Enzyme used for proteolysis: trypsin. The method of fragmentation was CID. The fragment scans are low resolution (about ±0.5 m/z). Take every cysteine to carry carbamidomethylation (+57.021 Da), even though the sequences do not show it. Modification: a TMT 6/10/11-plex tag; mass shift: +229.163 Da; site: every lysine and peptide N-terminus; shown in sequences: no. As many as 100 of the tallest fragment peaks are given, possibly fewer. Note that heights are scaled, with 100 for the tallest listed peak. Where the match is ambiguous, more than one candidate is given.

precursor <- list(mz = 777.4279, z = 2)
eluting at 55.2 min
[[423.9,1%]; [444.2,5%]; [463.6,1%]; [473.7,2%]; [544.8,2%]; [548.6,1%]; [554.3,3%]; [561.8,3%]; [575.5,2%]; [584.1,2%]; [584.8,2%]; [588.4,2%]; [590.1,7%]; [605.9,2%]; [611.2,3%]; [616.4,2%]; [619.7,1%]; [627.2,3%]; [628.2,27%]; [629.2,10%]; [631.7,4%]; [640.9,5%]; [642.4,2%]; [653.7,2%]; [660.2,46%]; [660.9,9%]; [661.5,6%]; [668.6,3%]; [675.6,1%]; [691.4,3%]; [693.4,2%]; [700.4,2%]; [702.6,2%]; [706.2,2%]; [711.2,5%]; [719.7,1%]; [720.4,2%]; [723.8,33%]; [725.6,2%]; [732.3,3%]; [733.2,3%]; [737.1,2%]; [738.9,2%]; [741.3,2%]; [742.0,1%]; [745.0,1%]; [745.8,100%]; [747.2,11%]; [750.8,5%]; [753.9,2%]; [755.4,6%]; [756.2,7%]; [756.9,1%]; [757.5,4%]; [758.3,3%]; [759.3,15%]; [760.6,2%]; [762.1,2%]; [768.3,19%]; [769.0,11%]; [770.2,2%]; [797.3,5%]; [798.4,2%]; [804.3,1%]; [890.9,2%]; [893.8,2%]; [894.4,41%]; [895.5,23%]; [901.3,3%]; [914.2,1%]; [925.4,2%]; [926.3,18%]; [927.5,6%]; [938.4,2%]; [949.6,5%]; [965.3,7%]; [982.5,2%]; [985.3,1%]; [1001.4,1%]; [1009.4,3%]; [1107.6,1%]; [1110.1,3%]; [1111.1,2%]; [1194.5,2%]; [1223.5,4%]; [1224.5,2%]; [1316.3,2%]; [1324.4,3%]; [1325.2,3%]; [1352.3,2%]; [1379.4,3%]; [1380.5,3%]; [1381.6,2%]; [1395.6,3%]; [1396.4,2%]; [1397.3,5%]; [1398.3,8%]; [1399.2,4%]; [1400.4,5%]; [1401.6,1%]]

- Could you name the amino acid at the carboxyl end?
  That is arginine (R).

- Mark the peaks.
  611.2: y6-NH3, 628.2: y6, 629.2: y6 iso1, 660.2: b4, 768.3: prec-H2O 2+, 797.3: b5, 798.4: b5 iso1, 894.4: y8, 895.5: y8 iso1, 926.3: b6, 927.5: b6 iso1, 1009.4: y9, 1223.5: y11, 1224.5: y11 iso1

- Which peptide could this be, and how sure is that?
  1. TLTDHEPSGIVR: 99%

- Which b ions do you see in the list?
  b4, b5 and b6.

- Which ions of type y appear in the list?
  y6, y8, y9 and y11.

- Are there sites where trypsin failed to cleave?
  No missed sites.

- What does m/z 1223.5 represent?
  The peak at m/z 1223.5 comes from y11, that is, the last 11 residues (LTDHEPSGIVR), charge 1+.